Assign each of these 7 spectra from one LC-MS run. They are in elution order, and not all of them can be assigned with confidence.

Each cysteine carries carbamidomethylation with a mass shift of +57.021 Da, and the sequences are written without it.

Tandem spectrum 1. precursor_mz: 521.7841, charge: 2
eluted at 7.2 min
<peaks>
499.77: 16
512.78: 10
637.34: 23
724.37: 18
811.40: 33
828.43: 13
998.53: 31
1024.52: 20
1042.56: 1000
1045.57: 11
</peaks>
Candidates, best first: {"TLSSPRPER": 0.60}
Measured neutral mass: 1041.554 Da
What each peak is: 512.78: parent-H2O 2+ | 637.34: y5-NH3 | 724.37: y6-NH3 | 811.40: y7-NH3 | 828.43: y7 | 1042.56: parent

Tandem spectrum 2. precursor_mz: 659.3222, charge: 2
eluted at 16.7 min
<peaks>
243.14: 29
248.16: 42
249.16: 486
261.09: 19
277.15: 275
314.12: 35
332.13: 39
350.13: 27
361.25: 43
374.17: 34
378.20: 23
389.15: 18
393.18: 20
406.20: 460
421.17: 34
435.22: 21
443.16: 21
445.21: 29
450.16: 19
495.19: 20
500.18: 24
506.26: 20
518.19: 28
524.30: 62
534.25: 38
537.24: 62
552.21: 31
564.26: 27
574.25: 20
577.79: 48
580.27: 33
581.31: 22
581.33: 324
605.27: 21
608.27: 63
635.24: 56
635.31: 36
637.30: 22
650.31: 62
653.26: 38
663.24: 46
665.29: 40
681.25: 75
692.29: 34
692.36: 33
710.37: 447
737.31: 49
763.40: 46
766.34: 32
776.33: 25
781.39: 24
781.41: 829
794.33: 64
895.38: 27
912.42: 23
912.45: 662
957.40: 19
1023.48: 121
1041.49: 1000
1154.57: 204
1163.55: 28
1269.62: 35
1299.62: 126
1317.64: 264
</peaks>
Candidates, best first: {"YLEMAEGYITK": 0.99}
Modifications: none
Protein: NIF system FeS cluster assembly NifU N-terminal domain-containing protein (Amuc_1902, B2UNK0)
Measured neutral mass: 1316.630 Da
What each peak is: 248.16: y2 | 249.16: a2 | 261.09: internal EM | 277.15: b2 | 314.12: internal EMA-H2O | 332.13: internal EMA | 350.13: internal EGY | 361.25: y3 | 374.17: internal LEM | 378.20: a3 | 389.15: internal MAEG | 406.20: b3 | 421.17: internal AEGY | 435.22: internal GYIT | 445.21: internal LEMA | 524.30: y4 | 537.24: b4 | 577.79: y10 2+ | 580.27: a5 | 581.33: y5 | 608.27: b5 | 650.31: parent-H2O 2+ | 692.36: y6-H2O | 710.37: y6 | 737.31: b6 | 763.40: y7-H2O | 766.34: a7 | 776.33: b7-H2O | 781.41: y7 | 794.33: b7 | 912.45: y8 | 957.40: b8 | 1023.48: y9-H2O | 1041.49: y9 | 1154.57: y10 | 1317.64: parent

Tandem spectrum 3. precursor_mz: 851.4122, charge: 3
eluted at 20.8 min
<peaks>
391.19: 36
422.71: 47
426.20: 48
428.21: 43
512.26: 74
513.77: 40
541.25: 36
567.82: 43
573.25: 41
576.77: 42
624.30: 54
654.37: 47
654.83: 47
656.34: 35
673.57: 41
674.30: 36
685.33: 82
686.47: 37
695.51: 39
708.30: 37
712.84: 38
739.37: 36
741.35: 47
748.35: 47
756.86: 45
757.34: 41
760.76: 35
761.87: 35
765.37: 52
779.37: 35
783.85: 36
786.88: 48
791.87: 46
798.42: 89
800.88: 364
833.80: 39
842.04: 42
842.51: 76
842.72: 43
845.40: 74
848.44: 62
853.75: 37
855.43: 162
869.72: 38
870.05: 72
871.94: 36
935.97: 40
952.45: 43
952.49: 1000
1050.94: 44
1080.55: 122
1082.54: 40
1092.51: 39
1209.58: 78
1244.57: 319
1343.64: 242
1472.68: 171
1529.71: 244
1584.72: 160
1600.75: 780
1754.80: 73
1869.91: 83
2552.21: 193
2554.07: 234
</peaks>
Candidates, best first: {"KTAYFNTTTTDVEGAPGLFFESR": 0.90}
Modifications: none
Protein: Prepilin-type N-terminal cleavage/methylation domain-containing protein (Amuc_0745, B2UQ46)
Measured neutral mass: 2551.215 Da
What each peak is: 391.19: y3 | 512.26: y9 2+ | 654.83: y12 2+ | 685.33: y5 | 756.86: b14-NH3 2+ | 765.37: b14 2+ | 791.87: b15-H2O 2+ | 798.42: y6 | 800.88: b15 2+ | 845.40: parent-H2O 3+ | 855.43: y7 | 952.49: y8 | 1080.55: y10 | 1209.58: y11 | 1244.57: b11 | 1343.64: b12 | 1472.68: b13 | 1529.71: b14 | 1600.75: b15 | 1754.80: b17 | 2552.21: parent

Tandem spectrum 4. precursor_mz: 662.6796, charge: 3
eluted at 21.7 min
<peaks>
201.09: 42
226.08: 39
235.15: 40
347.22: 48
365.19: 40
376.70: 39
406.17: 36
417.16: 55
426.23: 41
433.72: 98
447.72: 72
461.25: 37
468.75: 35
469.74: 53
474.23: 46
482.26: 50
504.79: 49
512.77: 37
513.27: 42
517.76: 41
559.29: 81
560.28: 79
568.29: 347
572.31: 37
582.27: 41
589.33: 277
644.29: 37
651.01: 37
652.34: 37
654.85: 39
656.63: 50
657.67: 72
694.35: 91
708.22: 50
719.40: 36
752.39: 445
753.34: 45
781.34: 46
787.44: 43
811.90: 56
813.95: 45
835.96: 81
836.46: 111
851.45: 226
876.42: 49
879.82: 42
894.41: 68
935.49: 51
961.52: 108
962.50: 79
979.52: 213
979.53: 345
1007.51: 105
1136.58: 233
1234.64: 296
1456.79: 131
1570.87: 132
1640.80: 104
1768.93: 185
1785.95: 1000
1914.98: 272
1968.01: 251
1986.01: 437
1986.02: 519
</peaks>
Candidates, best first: {"AEDTLNHLIQVYNQISK": 0.99}
Modifications: none
Protein: non-specific protein-tyrosine kinase (Amuc_2078, B2UPB6)
Measured neutral mass: 1985.017 Da
What each peak is: 201.09: b2 | 347.22: y3 | 365.19: internal LNH | 376.70: y6 2+ | 406.17: internal YNQ | 417.16: b4 | 426.23: y7 2+ | 447.72: b8 2+ | 559.29: b10-H2O 2+ | 568.29: b10 2+ | 572.31: y5-NH3 | 589.33: y5 | 644.29: b6 | 752.39: y6 | 781.34: b7 | 811.90: b14-NH3 2+ | 835.96: y14 2+ | 836.46: y14 2+ M+1 | 851.45: y7 | 876.42: b8-H2O | 961.52: y8-H2O | 962.50: y8-NH3 | 979.52: y8 | 1007.51: b9 | 1234.64: b11 | 1456.79: y12 | 1768.93: y15-NH3 | 1785.95: y15 | 1914.98: y16 | 1986.02: parent

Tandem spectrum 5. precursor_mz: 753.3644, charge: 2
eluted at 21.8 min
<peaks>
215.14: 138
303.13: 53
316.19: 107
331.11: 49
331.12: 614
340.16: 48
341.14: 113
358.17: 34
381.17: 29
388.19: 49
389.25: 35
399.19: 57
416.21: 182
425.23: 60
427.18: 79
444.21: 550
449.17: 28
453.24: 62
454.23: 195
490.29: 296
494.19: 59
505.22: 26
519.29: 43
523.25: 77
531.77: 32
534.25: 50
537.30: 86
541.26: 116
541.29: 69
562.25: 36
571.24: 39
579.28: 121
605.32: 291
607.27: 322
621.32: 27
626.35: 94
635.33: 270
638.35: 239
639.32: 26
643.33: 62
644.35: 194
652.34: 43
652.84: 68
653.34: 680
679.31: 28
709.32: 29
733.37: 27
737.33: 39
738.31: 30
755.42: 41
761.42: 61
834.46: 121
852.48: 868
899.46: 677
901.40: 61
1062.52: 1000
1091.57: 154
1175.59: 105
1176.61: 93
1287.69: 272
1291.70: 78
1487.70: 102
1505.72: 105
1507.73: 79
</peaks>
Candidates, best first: {"SDQIYFFDTTLR": 0.99}
Modifications: none
Protein: 2-isopropylmalate synthase (leuA, B2ULC1)
Measured neutral mass: 1504.714 Da
What each peak is: 215.14: internal TL | 303.13: a3 | 316.19: internal TTL | 331.12: b3 | 389.25: y3 | 416.21: a4 | 427.18: b4-NH3 | 444.21: b4 | 490.29: y4 | 523.25: y8-NH3 2+ | 531.77: y8 2+ | 579.28: a5 | 605.32: y5 | 607.27: b5 | 643.33: y10-H2O 2+ | 652.34: y10 2+ | 652.84: y10 2+ M+1 | 899.46: y7 | 901.40: b7 | 1062.52: y8 | 1175.59: y9 | 1505.72: parent

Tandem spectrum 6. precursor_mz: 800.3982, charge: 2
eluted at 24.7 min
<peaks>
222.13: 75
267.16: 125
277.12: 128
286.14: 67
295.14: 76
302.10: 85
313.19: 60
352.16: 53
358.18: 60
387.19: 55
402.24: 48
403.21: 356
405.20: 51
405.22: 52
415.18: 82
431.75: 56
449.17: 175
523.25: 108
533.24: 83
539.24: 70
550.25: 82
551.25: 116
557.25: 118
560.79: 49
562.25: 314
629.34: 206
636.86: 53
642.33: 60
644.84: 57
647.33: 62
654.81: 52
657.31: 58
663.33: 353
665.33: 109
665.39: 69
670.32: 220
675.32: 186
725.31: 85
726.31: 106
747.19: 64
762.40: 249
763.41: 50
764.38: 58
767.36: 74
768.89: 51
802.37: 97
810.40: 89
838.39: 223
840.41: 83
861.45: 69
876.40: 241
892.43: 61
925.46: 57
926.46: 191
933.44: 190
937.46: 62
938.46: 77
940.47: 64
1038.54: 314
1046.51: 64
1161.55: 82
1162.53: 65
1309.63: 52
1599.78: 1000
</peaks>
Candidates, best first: {"IGDEFLYVLM(ox)PMR": 0.98}
Modifications: oxidation on M10
Protein: Beta sliding clamp (Amuc_0816, B2UQB4)
Measured neutral mass: 1598.782 Da
What each peak is: 286.14: b3 | 302.10: internal GDE | 358.18: internal LM(ox)P | 387.19: a4 | 403.21: y3 | 415.18: b4 | 550.25: y4 | 562.25: b5 | 657.31: b6-H2O | 663.33: y5 | 762.40: y6 | 810.40: a7 | 838.39: b7 | 925.46: y7 | 937.46: b8 | 1038.54: y8 | 1599.78: parent

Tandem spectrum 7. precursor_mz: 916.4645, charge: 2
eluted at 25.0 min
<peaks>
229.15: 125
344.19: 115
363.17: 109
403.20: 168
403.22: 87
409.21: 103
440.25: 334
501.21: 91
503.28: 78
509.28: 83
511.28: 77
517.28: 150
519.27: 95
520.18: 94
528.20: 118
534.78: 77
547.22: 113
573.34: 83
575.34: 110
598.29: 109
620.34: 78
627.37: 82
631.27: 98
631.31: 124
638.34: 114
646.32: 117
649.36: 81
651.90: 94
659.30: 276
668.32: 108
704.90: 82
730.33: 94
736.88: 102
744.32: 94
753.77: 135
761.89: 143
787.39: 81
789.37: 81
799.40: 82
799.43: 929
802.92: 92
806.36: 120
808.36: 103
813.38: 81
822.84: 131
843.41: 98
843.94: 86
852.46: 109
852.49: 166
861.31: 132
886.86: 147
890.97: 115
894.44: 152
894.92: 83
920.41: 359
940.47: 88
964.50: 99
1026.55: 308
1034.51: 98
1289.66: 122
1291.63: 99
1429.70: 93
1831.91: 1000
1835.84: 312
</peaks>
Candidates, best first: {"LADMLDFNLPEAVVER": 0.90}
Modifications: none
Protein: Trigger factor (tig, B2UQZ3)
Measured neutral mass: 1830.914 Da
What each peak is: 403.22: y3 | 573.34: y5 | 631.31: a6 | 659.30: b6 | 799.43: y7 | 806.36: b7 | 920.41: b8 | 1026.55: y9 | 1429.70: b13 | 1831.91: parent

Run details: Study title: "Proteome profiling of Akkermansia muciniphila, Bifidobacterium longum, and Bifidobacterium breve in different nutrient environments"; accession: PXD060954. The sample was sourced from Akkermansia muciniphila ATCC BAA-835. The sample: strain: ATCC BAA-835; treatment: monoculture; medium: BHI base medium; material: cell pellet; time: 24 h. Protein cleavage by trypsin. Mass spectrometer used: timsTOF Pro.